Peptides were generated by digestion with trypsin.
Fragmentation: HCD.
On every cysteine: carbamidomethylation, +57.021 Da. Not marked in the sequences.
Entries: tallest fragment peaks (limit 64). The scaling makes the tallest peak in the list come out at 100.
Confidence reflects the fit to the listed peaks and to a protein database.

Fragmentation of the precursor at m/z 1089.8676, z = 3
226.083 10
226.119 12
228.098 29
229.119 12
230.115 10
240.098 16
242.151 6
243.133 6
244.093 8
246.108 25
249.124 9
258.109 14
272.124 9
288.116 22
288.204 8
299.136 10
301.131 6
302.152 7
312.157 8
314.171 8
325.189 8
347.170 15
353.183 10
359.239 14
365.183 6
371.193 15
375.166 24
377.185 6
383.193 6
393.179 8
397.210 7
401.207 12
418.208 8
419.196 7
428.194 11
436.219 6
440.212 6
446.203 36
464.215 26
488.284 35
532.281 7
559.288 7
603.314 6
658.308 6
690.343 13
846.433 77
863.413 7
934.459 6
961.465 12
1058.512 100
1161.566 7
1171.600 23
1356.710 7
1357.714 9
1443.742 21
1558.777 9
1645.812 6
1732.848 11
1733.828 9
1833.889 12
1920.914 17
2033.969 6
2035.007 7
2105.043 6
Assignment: SGTFAIEQLSEALSTSSDSGKLPDGVSDEALR
P(correct): 99%
PTMs: none
Elemental formula: C137H223N37O55
Calculated monoisotopic mass: 3266.5790 Da
Share of listed intensity explained: 76%
Bond coverage: 20 of 31
Residues the ladder does not order: S1-T3, I6-E11, A12-L13, G20-K21, G25-V26, L31-R32
Peaks accounted for: 288.204 (y2) | 359.239 (y3) | 488.284 (y4) | 603.314 (y5) | 690.343 (y6) | 846.433 (y8) | 961.465 (y9) | 1058.512 (y10) | 1171.600 (y11) | 1356.710 (y13) | 1443.742 (y14) | 1558.777 (y15) | 1645.812 (y16) | 1732.848 (y17) | 1833.889 (y18) | 1920.914 (y19) | 2105.043 (y21) | 246.108 (b3) | 393.179 (b4) | 464.215 (b5) | 228.098 (b3-H2O) | 375.166 (b4-H2O) | 446.203 (b5-H2O) | 559.288 (b6-H2O) | 365.183 (a4) | 436.219 (a5) | 230.115 (int(EQ-CO)) | 240.098 (int(EQ-H2O)) | 242.151 (int(QL)) | 243.133 (int(IE)) | 249.124 (int(TF)) | 258.109 (int(EQ)) | 272.124 (int(DGV)) | 314.171 (int(AIE)) | 353.183 (int(IEQ-H2O)) | 371.193 (int(IEQ)) | 377.185 (int(GTFA)) | 383.193 (int(LPDG)) | 401.207 (int(LSEA)) | 1357.714 (y13 13C)